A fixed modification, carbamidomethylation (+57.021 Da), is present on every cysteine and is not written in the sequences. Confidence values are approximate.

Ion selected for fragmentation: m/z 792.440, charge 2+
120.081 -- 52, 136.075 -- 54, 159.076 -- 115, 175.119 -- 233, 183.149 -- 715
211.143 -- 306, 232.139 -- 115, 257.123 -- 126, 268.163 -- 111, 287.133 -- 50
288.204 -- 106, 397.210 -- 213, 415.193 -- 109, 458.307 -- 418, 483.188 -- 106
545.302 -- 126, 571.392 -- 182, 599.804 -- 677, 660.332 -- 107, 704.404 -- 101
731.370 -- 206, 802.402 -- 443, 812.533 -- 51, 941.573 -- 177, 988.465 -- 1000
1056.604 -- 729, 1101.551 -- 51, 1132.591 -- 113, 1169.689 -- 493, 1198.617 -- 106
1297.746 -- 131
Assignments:
y1: 175.119
y2: 288.204
y4: 458.307
y5: 571.392
y7: 812.533
y8: 941.573
y9: 1056.604
y10: 1169.689
y11: 1297.746
b2: 159.076
b3: 287.133
b4: 415.193
y12-H2O^2+: 704.404
Top hit: SAQQLN[Deamidated]EQLLGLLR (0.99)
Mods: deamidation on N6
Formula: C68H118N20O23
Explained intensity: 38%
Cleavages seen: 10 of 13
Source protein: Large ribosomal subunit protein uL29 (rpmC, Q88QM7)
Species: Pseudomonas putida
Precursor neutral mass: 1582.865 Da
Order not fixed by the main ion series: S1-A2, Q8-L9, G11-L12

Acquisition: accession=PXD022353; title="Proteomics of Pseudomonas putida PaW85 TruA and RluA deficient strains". In terms of species, the sample is from Pseudomonas putida KT2440. Recorded for this sample: strain: PaW85 (KT2440 isogenic); material: whole cells; genotype: truA deletion; medium: M9 glucose + casamino acids; time: mid-log phase. The protease used was trypsin. These spectra were measured on LTQ Orbitrap XL.